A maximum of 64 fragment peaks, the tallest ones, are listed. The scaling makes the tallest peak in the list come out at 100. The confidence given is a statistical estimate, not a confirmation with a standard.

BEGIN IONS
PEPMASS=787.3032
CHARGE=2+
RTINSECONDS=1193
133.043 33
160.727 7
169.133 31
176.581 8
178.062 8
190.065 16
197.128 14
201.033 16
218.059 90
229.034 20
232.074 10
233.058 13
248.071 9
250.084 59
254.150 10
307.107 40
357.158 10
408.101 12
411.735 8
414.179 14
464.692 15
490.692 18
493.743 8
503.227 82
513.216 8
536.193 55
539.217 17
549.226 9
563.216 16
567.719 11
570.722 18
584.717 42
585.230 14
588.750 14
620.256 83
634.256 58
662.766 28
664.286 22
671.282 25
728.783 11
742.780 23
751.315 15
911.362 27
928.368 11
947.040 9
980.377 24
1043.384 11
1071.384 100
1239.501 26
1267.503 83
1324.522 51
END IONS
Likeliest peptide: KKSC[+57.0215]C[+57.0215]SC[+57.0215]C[+57.0215]PVGC[+57.0215]A
Posterior probability: 99%
PTMs: carbamidomethylation on C4, carbamidomethylation on C5, carbamidomethylation on C7, carbamidomethylation on C8 and carbamidomethylation on C12
Elemental formula: C58H100N20O21S5
Mass error: -3.6 ppm
Bonds covered: 8 of 12
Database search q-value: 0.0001
Observed mass: 1572.592 Da
Fragment matches:
133.043	immonium C(cam)
169.133	int. PV-CO
190.065	int. GC[+57.0215]-CO
197.128	int. PV
218.059	int. GC[+57.0215]
232.074	y2-H2O
248.071	int. SC[+57.0215]
250.084	y2
254.150	int. PVG
307.107	y3
357.158	int. C[+57.0215]PV
408.101	int. SC[+57.0215]C[+57.0215]
414.179	int. C[+57.0215]PVG
503.227	y5
536.193	b8 2+
584.717	b9 2+
634.256	b10 2+
662.766	b11 2+
664.286	b5
742.780	b12 2+
751.315	b6
911.362	b7
1043.384	a8
1071.384	b8
1239.501	a10
1267.503	b10
1324.522	b11

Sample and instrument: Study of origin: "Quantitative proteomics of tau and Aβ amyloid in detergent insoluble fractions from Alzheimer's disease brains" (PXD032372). Species of origin: Homo sapiens. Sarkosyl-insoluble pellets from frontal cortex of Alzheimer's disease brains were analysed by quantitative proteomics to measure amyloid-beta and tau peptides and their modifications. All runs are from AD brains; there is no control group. Cleavage enzyme: Lys-N. The instrument was Orbitrap Eclipse, and the fragmentation method was HCD.